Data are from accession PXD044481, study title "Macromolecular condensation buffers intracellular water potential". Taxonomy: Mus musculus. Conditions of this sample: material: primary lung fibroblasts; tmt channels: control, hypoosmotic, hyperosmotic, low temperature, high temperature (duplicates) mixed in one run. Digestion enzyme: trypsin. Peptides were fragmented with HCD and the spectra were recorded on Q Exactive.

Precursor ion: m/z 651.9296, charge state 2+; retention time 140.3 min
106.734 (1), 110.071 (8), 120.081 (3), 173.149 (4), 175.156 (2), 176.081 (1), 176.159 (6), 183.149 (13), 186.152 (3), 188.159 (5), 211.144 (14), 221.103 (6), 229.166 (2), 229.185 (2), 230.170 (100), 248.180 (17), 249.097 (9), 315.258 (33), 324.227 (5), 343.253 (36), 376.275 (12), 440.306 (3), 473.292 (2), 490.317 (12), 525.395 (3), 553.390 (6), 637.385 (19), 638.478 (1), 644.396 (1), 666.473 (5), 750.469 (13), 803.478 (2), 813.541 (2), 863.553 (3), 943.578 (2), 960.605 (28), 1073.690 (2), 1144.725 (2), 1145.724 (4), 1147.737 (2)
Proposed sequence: [TMT6plex]-LPIIFNK[TMT6plex]
Confidence: high, 99%
Not ruled out: -
Modified residues: a TMT 6/10/11-plex tag on the N-terminus and a TMT 6/10/11-plex tag on K7
Formula: C58[13C]8H109N11[15N]2O13
Error: -2.3 ppm
Share of listed intensity explained: 80%
Residues whose order the peaks leave open: none
Ion assignments:
F immonium 120.081
internal PI-28 183.149
internal PI 211.144
intact tag 230.170
a1 315.258
internal PII 324.227
b1 343.253
y1 376.275
b2 440.306
y2-17 473.292
y2 490.317
a3 525.395
b3 553.390
y3 637.385
a4 638.478
b4 666.473
y4 750.469
b5 813.541
y5 863.553
y6-17 943.578
y6 960.605